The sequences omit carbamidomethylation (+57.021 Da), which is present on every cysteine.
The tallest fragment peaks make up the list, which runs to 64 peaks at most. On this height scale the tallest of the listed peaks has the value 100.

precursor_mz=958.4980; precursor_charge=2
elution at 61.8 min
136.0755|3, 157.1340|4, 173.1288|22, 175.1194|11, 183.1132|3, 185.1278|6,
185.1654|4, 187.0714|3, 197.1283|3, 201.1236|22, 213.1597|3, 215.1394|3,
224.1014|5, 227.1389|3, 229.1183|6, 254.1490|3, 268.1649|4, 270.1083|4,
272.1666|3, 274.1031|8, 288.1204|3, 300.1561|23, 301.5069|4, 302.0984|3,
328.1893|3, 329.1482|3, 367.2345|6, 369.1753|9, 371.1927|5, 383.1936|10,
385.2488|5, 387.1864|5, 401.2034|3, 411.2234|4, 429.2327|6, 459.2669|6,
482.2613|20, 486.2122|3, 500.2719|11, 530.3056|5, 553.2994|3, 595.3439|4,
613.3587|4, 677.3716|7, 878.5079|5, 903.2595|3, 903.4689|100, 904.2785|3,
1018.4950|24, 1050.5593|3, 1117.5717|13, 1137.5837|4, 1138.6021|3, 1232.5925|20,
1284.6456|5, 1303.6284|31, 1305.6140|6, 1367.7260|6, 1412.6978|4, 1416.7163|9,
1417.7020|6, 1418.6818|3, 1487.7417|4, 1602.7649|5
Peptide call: TVIDALADVDPEFAGQVR - 99%
Elemental formula: C84H134N22O29 | Precursor error: +6.6 ppm | Bond coverage: 13 of 17 | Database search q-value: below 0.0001 | Neutral mass: 1914.981 Da | Order not fixed by the main ion series: T1-V2, P11-E12, G15-V17
Explained peaks: {"y1": 175.1194, "y4": 459.2669, "y5": 530.3056, "y6": 677.3716, "y8": 903.4689, "y9": 1018.4950, "y10": 1117.5717, "y11": 1232.5925, "y12": 1303.6284, "y13": 1416.7163, "y14": 1487.7417, "y15": 1602.7649, "b2": 201.1236, "b4": 429.2327, "b5": 500.2719, "b6": 613.3587, "b2-H2O": 183.1132, "b4-H2O": 411.2234, "b5-H2O": 482.2613, "b6-H2O": 595.3439, "a2": 173.1288, "int(AL-CO)": 157.1340, "int(AL)": 185.1278, "int(VI-CO)": 185.1654, "int(DA)": 187.0714, "int(VI)": 213.1597, "int(ID)": 229.1183, "int(IDA)": 300.1561, "int(VID)": 328.1893, "int(DALA)": 371.1927}

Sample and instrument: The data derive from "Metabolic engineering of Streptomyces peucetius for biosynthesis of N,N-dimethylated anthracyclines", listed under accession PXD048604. Organism(s): Streptomyces peucetius subsp. caesius. Protease for the digest: trypsin. Tandem mass spectra were obtained on Q Exactive HF by means of HCD fragmentation.